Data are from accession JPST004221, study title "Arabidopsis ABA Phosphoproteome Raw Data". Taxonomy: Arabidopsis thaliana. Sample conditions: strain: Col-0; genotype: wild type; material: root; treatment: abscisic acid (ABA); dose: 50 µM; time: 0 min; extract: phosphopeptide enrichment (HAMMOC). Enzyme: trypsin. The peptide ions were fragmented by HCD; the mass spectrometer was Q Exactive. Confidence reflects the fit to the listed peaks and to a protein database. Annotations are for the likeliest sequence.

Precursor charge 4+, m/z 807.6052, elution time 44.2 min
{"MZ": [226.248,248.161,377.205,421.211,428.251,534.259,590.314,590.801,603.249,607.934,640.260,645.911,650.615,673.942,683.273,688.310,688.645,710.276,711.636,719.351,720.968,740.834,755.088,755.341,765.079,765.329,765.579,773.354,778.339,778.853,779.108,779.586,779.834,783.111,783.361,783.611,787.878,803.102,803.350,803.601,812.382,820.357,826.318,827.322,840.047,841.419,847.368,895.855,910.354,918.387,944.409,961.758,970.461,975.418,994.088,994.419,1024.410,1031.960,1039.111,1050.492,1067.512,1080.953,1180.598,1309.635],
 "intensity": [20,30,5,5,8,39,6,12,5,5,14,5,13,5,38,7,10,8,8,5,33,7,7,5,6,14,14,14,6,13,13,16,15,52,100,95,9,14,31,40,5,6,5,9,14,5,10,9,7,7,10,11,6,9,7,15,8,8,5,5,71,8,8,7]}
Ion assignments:
248.161,y2
377.205,y3
590.314,y5
841.419,y7
421.211,y7++
970.461,y8
1067.512,y9
534.259,y9++
1180.598,y10
590.801,y10++
1309.635,y11
719.351,y12++
787.878,y13++
773.354,y19+++
840.047,y21+++
765.079,y25++++
428.251,b4
710.276,b6
910.354,b8
827.322,b14++
895.855,b15++
640.260,b16+++
1024.410,b17++
683.273,b17+++
1080.953,b18++
720.968,b18+++
994.088,b25+++
1050.492,y9-NH3
812.382,b8-H3PO4
778.339,b14-H3PO4++
1031.960,b18-H3PO4++
783.111,prec-H3PO4++++
803.102,prec-H2O++++
803.350,prec-NH3++++
765.329,y25++++ 13C
765.579,y25++++ 13C2
783.361,prec-H3PO4++++ 13C
783.611,prec-H3PO4++++ 13C2
803.601,prec-NH3++++ 13C
994.419,b25+++ 13C
First choice: LGKES(+79.97)DAEPDRMEDHQELPENHNVETK
Probability: 0.99
Chemical formula: C129H204N39O54PS
Backbone bonds with an ion: 14 of 26